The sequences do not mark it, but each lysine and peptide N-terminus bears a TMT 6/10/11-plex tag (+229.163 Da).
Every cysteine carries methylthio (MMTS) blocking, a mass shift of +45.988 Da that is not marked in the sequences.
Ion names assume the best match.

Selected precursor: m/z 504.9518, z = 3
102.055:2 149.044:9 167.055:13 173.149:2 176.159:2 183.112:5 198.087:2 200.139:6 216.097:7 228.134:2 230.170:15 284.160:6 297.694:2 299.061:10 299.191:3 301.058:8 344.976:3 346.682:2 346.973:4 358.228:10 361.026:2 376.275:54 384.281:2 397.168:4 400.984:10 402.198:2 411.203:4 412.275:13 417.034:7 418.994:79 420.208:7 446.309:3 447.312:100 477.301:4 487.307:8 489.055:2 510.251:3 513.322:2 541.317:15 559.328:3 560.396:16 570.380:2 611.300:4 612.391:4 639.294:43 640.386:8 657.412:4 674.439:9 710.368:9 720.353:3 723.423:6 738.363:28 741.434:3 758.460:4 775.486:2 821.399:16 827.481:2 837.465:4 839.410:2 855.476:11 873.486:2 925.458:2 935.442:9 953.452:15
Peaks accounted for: 376.275 y1; 447.312 y2; 560.396 y3; 674.439 y4; 775.486 y5; 397.168 b1; 510.251 b2; 639.294 b3; 738.363 b4; 839.410 b5; 953.452 b6; 657.412 y4-NH3; 758.460 y5-NH3; 412.275 b2-H3PO4; 541.317 b3-H3PO4; 640.386 b4-H3PO4; 720.353 b4-H2O; 741.434 b5-H3PO4; 821.399 b5-H2O; 855.476 b6-H3PO4; 935.442 b6-H2O; 611.300 a3; 710.368 a4; 925.458 a6; 198.087 int(TN-H2O); 200.139 int(NI-CO); 216.097 int(TN); 228.134 int(NI); 102.055 E immonium; 230.170 intact tag
First choice: S(ph)LEVTNIAK - confident, 99%
Formula: C58[13C]8H116N13[15N]2O22P | Calculated mass: 1511.8366 Da | Precursor mass error: -2.0 ppm | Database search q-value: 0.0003 | Organism: Mus musculus | Order not shown by the fragments: none

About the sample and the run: Sample organism: Mus musculus. Sample details: strain: C57BL/6J; material: quadriceps muscle; extract: TiO2 phosphopeptide enrichment (acetyl-lysine flow-through); sex: female; mixed groups: young, aged, aged + Corylin, pooled reference. The sample was digested using trypsin. Recorded on Orbitrap Fusion Lumos.